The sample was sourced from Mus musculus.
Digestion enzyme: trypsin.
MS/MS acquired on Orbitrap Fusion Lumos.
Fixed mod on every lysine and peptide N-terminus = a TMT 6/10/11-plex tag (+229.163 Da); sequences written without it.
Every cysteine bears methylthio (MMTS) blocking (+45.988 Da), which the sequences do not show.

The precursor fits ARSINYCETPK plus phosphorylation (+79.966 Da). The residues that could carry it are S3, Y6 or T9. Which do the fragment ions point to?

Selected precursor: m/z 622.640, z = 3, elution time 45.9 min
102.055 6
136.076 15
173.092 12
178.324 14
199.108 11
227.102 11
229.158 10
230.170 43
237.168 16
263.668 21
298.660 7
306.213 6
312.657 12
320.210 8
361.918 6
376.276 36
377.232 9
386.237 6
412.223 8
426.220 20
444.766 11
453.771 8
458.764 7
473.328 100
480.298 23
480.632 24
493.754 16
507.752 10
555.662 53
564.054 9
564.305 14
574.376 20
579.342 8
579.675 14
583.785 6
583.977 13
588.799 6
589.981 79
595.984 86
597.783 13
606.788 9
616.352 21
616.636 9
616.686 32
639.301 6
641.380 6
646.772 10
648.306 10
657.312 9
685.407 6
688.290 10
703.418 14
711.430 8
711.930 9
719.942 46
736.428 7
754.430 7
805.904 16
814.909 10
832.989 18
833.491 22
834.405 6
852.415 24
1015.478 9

The assignment to S3 agrees with b3^2 at 312.657, b5^2 at 426.220 and y6 at 1015.478, while the assignment to Y6 does not. b5^2 at 426.220, y3 at 574.376 and y5 at 852.415 can be explained by S3 but not by T9. So it is S3: ARS(ph)INYCETPK.

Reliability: 0.99
Annotation:
imm. E: 102.055
imm. Y: 136.076
int TP: 199.108
b2^2: 229.158
intact tag: 230.170
y2^2: 237.168
b3-H3PO4^2: 263.668
b3^2: 312.657
b4-H3PO4^2: 320.210
y1: 376.276
b5-H3PO4^2: 377.232
b5^2: 426.220
b6-H3PO4^2: 458.764
y2: 473.328
b6^2: 507.752
y3: 574.376
precursor-H3PO4^3: 589.981
b8-H3PO4^2: 597.783
precursor-H2O^3: 616.636
b8^2: 646.772
b9-H3PO4^2: 648.306
y4-H2O: 685.407
b9-H2O^2: 688.290
y4: 703.418
b5-NH3: 834.405
y5: 852.415
y6: 1015.478